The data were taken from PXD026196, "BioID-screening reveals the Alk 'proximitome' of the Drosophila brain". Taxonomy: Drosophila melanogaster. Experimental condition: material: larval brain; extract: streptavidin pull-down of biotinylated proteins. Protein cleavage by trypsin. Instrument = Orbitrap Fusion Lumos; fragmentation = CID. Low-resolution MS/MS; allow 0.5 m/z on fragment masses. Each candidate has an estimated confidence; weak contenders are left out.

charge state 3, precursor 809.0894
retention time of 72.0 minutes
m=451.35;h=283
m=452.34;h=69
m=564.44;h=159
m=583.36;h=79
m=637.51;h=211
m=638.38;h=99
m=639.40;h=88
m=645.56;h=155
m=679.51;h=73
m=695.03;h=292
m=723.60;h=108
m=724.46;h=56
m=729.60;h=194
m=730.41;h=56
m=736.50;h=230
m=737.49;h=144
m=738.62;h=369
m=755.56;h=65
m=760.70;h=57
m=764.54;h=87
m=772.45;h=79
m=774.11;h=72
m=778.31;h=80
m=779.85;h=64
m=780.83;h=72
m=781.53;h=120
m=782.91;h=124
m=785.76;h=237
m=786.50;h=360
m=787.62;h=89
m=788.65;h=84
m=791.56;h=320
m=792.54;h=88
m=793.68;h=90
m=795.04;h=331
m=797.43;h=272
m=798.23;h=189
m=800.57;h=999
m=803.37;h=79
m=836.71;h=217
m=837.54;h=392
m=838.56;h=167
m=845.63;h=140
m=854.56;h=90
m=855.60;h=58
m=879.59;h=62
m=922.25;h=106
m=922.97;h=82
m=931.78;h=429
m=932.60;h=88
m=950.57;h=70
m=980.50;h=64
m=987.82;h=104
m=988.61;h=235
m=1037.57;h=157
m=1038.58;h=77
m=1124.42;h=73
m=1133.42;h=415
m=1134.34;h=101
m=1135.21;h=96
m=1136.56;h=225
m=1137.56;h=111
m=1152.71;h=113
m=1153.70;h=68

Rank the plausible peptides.
* (tmtpro)-YDFSYGVHDSITGDIK(tmtpro): 99%

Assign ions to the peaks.
451.35: y(1), 564.44: y(2), 679.51: y(3), 736.50: y(4), 837.54: y(5), 950.57: y(6), 1152.71: y(8), 645.56: y(9)++, 723.60: y(11)++, 922.25: y(14)++, 583.36: b(2), 980.50: b(5), 1136.56: b(7), 637.51: b(8)++, 738.62: b(10)++, 795.04: b(11)++, 845.63: b(12)++, 931.78: b(14)++, 729.60: b(10)-H2O++, 695.03: y(10)++ or b(9)++, 1037.57: b(6) or y(7), 452.34: y(1) isotope, 737.49: y(4) isotope, 838.56: y(5) isotope, 1137.56: b(7) isotope, 1153.70: y(8) isotope

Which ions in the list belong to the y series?
y1, y2, y3, y4, y5, y6, y8, y9, y11 and y14.

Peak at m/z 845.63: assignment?
The peak at m/z 845.63 is assigned to b(12)++, which represents the first 12 residues (YDFSYGVHDSIT), charge 2+.